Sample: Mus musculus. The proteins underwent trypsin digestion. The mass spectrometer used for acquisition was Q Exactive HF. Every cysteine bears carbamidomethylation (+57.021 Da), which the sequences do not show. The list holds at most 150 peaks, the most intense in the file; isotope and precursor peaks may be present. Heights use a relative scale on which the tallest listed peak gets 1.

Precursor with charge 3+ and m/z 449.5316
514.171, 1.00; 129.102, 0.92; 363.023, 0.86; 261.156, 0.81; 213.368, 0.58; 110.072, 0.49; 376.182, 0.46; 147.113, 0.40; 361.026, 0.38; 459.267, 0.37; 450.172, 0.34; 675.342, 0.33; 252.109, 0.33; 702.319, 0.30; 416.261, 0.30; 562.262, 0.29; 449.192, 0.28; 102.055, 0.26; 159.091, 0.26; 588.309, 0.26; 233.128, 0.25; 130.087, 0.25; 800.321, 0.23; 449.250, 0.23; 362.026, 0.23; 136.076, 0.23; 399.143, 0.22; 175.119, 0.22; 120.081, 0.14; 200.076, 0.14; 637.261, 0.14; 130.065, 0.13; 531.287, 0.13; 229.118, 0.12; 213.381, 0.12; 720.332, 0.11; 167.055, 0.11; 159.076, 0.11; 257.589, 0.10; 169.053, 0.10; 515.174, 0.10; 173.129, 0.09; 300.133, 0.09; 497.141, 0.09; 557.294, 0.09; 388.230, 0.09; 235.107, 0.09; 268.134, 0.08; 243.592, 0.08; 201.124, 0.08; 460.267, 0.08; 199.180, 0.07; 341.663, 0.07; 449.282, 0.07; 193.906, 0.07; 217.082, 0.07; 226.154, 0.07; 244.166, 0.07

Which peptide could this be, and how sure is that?
HNM[+15.9949]DIGTWDNK
Certainty: confident
Not ruled out: n/a

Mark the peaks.
m/z 110.072: Imm-H
m/z 129.102: y1-H2O
m/z 130.087: y1-NH3
m/z 147.113: y1
m/z 159.076: int. GT
m/z 159.091: Imm-W
m/z 200.076: b3++
m/z 201.124: int. DI-CO
m/z 229.118: int. DI
m/z 252.109: b2
m/z 257.589: b4++
m/z 261.156: y2
m/z 376.182: y3
m/z 399.143: b3
m/z 450.172: b4-CH4SO
m/z 497.141: b4-NH3
m/z 514.171: b4
m/z 515.174: b4 13C
m/z 562.262: y4
m/z 702.319: y6-H2O
m/z 720.332: y6
Probable second peptide in the scan: IKGEELSEANVR (3+), giving y1 175.119, y3 388.230, y4 459.267, b5 557.294, y5 588.309, y6 675.342